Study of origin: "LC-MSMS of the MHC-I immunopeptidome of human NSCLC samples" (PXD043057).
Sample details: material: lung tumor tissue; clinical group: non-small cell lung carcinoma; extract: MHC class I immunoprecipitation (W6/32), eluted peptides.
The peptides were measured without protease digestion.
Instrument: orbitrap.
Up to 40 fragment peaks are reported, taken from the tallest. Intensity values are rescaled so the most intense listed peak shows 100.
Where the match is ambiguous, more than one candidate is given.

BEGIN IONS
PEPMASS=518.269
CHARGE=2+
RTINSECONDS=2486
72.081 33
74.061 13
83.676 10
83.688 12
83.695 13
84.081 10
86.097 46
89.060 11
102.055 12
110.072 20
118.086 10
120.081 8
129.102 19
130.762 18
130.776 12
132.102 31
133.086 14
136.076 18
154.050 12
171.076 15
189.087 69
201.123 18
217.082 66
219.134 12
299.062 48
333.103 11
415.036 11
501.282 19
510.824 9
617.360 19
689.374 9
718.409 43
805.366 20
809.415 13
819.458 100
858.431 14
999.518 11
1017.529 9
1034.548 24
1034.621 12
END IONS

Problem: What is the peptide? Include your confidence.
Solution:
1. SETTERTVL, 0.99

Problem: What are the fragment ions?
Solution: V immonium at 72.081 | T immonium at 74.061 | L/I immonium at 86.097 | E immonium at 102.055 | y1 at 132.102 | a2 at 189.087 | internal TV at 201.123 | b2 at 217.082 | y5 at 617.360 | y6 at 718.409 | b7 at 805.366 | y7 at 819.458

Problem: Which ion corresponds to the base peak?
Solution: m/z 819.458, ion y7, the last 7 residues (TTERTVL), charge 1+.

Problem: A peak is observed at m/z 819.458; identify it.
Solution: The peak at m/z 819.458 is assigned to y7, which represents the last 7 residues (TTERTVL), charge 1+.

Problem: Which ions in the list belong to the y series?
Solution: y1, y5, y6 and y7.